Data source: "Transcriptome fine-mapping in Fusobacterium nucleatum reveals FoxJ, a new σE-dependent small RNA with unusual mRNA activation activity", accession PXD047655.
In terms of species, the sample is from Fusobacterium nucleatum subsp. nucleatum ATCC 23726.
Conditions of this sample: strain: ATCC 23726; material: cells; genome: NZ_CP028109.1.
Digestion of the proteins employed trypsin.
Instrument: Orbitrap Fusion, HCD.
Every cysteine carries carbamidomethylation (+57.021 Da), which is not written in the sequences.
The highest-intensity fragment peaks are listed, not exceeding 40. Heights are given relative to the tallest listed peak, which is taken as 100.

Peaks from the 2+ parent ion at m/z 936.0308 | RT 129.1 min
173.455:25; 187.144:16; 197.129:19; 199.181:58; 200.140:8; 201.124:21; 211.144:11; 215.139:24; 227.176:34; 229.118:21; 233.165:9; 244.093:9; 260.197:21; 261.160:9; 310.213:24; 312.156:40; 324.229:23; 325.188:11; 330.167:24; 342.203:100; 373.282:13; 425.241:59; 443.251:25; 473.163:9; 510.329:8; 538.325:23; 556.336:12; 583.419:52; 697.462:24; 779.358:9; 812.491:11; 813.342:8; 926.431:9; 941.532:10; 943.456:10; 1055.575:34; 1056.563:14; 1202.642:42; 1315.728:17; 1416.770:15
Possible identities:
1. ILDLTLFNEDNPLLLK [firm, 99%]
Modified residues: none | Calculated mass: 1870.0452 Da | Error: +1.0 ppm | Matched intensity: 81% | Cleavages seen: 12 of 15 | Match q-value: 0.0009 | Precursor neutral mass: 1870.047 Da | Order not shown by the fragments: P12-L13, L15-K16
Ions assigned:
173.455:25 = unassigned; 187.144:16 = LT-CO internal; 197.129:19 = LT-H2O internal; 199.181:58 = a2; 200.140:8 = unassigned; 201.124:21 = LD-CO internal; 211.144:11 = PL internal; 215.139:24 = LT internal; 227.176:34 = b2; 229.118:21 = LD internal; 233.165:9 = LF-CO internal; 244.093:9 = NE internal; 260.197:21 = y2; 261.160:9 = LF internal; 310.213:24 = unassigned; 312.156:40 = DLT-H2O internal; 324.229:23 = PLL internal; 325.188:11 = NPL internal; 330.167:24 = DLT internal; 342.203:100 = b3; 373.282:13 = y3; 425.241:59 = unassigned; 443.251:25 = LDLT internal; 473.163:9 = NEDN internal; 510.329:8 = unassigned; 538.325:23 = b5-H2O; 556.336:12 = b5; 583.419:52 = y5; 697.462:24 = y6; 779.358:9 = unassigned; 812.491:11 = y7; 813.342:8 = unassigned; 926.431:9 = unassigned; 941.532:10 = y8; 943.456:10 = unassigned; 1055.575:34 = y9; 1056.563:14 = unassigned; 1202.642:42 = y10; 1315.728:17 = y11; 1416.770:15 = y12